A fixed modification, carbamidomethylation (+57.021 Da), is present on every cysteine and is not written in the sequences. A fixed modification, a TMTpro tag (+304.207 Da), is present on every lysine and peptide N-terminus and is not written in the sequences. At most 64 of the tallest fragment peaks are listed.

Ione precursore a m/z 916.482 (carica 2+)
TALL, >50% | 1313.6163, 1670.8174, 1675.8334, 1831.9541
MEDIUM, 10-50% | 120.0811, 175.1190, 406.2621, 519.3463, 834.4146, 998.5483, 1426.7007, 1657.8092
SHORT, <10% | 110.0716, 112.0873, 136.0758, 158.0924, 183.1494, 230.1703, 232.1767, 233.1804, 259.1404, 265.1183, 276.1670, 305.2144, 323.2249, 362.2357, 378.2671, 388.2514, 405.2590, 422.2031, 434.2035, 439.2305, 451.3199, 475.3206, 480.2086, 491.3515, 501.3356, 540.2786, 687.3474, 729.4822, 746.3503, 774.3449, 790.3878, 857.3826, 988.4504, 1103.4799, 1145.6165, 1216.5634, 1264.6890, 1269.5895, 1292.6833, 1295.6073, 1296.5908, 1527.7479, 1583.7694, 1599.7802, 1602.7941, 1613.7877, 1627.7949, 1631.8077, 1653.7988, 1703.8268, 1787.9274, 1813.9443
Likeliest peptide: TIPIDGD[Dehydrated]FFTYTR - more likely than not; TIPID[Dehydrated]GDFFTYTR - less likely
Too few site-determining ions to place the modification firmly.
Taxon: Python bivittatus
Precursor neutral mass: 1830.949 Da
Peaks accounted for for the leading candidate:
| m/z | ion |
|---|---|
| 112.0873 | imm. R-17 |
| 120.0811 | imm. F |
| 136.0758 | imm. Y |
| 158.0924 | y1-17 |
| 175.1190 | y1 |
| 259.1404 | y2-17 |
| 265.1183 | TY internal |
| 276.1670 | y2 |
| 305.2144 | tag ion |
| 378.2671 | a1 |
| 406.2621 | b1 |
| 422.2031 | y3-17 |
| 439.2305 | y3 |
| 480.2086 | PIDGD[Dehydrated] internal |
| 491.3515 | a2 |
| 501.3356 | b2-18 |
| 519.3463 | b2 |
| 540.2786 | y4 |
| 687.3474 | y5 |
| 729.4822 | b4 |
| 834.4146 | y6 |
| 988.4504 | y8 |
| 998.5483 | b7 |
| 1103.4799 | y9 |
| 1145.6165 | b8 |
| 1216.5634 | y10 |
| 1264.6890 | a9 |
| 1292.6833 | b9 |
| 1295.6073 | y11-18 |
| 1296.5908 | y11-17 |
| 1313.6163 | y11 |
| 1426.7007 | y12 |
| 1831.9541 | precursor |

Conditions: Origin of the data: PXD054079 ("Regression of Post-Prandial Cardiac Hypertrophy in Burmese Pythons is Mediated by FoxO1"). This one is from Python bivittatus. Conditions of this sample: material: heart ventricle tissue; mixed: pooled feeding timepoints (TMT multiplex). Enzymatic digestion was performed using trypsin. What were the spectra measured on? Q Exactive HF-X. Fragment m/z values are singly charged equivalents where a charge could be assigned, and as recorded otherwise.